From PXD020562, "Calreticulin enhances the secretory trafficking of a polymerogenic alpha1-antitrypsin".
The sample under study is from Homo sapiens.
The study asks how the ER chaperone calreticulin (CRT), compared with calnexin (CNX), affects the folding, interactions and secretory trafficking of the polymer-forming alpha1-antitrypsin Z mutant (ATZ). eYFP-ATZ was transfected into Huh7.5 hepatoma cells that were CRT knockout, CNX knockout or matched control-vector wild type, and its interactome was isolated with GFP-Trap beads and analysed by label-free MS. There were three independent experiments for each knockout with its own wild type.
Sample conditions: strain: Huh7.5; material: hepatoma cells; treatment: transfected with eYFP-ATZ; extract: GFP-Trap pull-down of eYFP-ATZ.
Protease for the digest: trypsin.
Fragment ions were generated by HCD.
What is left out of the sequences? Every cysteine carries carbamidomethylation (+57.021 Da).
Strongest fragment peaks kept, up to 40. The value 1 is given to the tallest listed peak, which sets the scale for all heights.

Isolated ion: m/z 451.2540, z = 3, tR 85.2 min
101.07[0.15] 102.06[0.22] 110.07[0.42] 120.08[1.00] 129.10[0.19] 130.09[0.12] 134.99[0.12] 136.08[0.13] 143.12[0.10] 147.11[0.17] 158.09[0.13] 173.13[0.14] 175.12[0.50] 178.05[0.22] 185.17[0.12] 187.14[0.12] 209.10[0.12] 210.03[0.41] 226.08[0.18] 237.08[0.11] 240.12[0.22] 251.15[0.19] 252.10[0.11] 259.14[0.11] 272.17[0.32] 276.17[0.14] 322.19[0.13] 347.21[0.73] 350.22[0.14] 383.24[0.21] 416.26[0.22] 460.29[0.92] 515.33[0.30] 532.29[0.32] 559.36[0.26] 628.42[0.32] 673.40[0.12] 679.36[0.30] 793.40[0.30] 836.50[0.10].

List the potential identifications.
KGAAFGFNVIATR
Match probability: 99%

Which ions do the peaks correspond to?
b(3)-H2O 2+ = 120.08, y(1)-NH3 = 158.09, y(1) = 175.12, y(2)-NH3 = 259.14, y(2) = 276.17, y(3) = 347.21, y(4) = 460.29, b(6) = 532.29, y(5) = 559.36, y(6) = 673.40, b(7) = 679.36, b(8) = 793.40

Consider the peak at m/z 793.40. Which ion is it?
m/z 793.40 is due to b(8), that is, the first 8 residues (KGAAFGFN), charge 1+.

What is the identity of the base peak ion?
At m/z 120.08 the ion is b(3)-H2O 2+, which denotes the first 3 residues (KGA), charge 2+ after loss of water.

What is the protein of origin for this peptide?
Proteasome adapter and scaffold protein ECM29 (ECPAS, Q5VYK3), residues 1099 to 1111.

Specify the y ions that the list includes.
y1, y2, y3, y4, y5 and y6.